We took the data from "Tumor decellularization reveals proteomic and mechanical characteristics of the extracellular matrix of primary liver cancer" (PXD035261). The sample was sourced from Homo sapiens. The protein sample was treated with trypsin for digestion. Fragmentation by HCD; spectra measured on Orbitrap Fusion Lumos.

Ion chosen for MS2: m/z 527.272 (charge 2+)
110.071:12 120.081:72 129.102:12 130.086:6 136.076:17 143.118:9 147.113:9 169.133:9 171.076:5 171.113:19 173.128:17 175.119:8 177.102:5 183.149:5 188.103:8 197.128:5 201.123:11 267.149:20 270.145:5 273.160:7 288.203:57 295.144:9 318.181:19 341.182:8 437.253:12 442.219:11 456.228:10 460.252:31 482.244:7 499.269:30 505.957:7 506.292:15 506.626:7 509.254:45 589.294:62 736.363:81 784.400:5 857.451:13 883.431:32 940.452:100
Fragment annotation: 175.119 y1 +R, 288.203 y2 +I, 460.252 y4 +GD, 589.294 y5 +Q(deam), 736.363 y6 +F, 883.431 y7 +F, 442.219 y7^2, 940.452 y8 +G, 171.113 b2 +IG, 318.181 b3 +F, 143.118 a2, 267.149 FF-CO internal, 295.144 FF internal, 120.081 imm(F)
Best match: IGFFQ(deam)GDIR
Estimated probability: 0.99
Bonds covered: 7 of 8; Organism: Homo sapiens; Precursor neutral mass: 1052.529 Da